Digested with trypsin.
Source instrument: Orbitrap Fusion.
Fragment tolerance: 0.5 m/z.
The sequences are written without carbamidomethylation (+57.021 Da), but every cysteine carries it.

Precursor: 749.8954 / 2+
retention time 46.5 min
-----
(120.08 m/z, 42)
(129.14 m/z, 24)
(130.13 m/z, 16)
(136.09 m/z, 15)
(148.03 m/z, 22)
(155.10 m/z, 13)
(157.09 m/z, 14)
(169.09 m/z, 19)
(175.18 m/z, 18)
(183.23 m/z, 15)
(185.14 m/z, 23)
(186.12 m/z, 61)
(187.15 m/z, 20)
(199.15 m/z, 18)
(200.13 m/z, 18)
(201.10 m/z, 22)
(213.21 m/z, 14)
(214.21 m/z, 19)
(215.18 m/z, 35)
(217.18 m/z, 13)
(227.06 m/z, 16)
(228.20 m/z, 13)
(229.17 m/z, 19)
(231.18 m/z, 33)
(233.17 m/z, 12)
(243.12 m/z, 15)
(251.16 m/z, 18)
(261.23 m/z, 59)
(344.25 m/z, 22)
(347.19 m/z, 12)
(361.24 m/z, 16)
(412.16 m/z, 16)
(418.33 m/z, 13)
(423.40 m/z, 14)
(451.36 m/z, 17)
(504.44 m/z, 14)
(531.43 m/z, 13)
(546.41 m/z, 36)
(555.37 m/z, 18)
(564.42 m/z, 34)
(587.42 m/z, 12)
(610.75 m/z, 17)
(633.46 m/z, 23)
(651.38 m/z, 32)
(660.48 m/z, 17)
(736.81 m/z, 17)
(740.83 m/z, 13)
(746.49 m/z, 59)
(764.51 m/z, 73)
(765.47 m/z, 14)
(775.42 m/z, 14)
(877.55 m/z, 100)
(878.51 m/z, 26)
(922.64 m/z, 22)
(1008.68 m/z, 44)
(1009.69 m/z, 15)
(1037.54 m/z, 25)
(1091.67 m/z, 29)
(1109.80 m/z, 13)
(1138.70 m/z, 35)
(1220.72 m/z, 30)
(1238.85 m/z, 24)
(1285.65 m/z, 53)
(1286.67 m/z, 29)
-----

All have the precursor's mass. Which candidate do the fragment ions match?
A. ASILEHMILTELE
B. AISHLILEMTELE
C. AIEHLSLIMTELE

The answer is AIEHLSLIMTELE, option C. The matched b and y ions number 8 for A, 9 for B and 13 for C.

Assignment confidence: 99%
Peak identities: 148.03 is y1+; 185.14 is b2+; 261.23 is y2+; 423.40 is a4+; 451.36 is b4+; 546.41 is b5-H2O+; 555.37 is b10++; 564.42 is b5+; 633.46 is b6-H2O+; 651.38 is b6+; 740.83 is parent-H2O++; 746.49 is b7-H2O+; 764.51 is b7+; 765.47 is b7+ M+1; 877.55 is b8+; 878.51 is b8+ M+1; 1008.68 is b9+; 1009.69 is b9+ M+1; 1091.67 is b10-H2O+; 1109.80 is b10+; 1220.72 is b11-H2O+; 1238.85 is b11+